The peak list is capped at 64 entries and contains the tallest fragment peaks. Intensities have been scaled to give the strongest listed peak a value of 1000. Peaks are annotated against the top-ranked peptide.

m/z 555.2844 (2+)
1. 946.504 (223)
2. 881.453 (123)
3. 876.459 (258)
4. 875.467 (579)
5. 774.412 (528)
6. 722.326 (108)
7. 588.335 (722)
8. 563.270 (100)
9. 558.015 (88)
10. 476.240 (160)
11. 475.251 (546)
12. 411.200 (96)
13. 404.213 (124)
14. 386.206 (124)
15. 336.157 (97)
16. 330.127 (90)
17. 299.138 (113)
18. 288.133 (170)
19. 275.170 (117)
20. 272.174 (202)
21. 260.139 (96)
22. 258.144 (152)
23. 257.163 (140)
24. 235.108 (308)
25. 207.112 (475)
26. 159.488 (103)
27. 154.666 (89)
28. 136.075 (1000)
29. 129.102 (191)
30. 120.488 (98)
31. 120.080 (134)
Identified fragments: 275.170 [y2 +QK], 404.213 [y3 +E], 475.251 [y4 +A], 588.335 [y5 +L], 774.412 [y6 +W], 875.467 [y7 +T], 946.504 [y8 +A], 235.108 [b2 +YA], 336.157 [b3 +T], 129.102 [y1-H2O], 257.163 [y2-H2O], 258.144 [y2-NH3], 386.206 [y3-H2O], 207.112 [a2], 260.139 [int TW-CO], 288.133 [int TW], 136.075 [immonium Y]
Best hit: YATWLAEQK [confident]
Mods: none | Elemental formula: C52H76N12O15 | Share of listed intensity explained: 76% | Bond coverage: 7 of 8 | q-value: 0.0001 | Species: Rattus norvegicus

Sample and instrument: Taxon: Rattus norvegicus. Enzyme: trypsin. How were the spectra acquired? On Orbitrap Exploris 480, using HCD.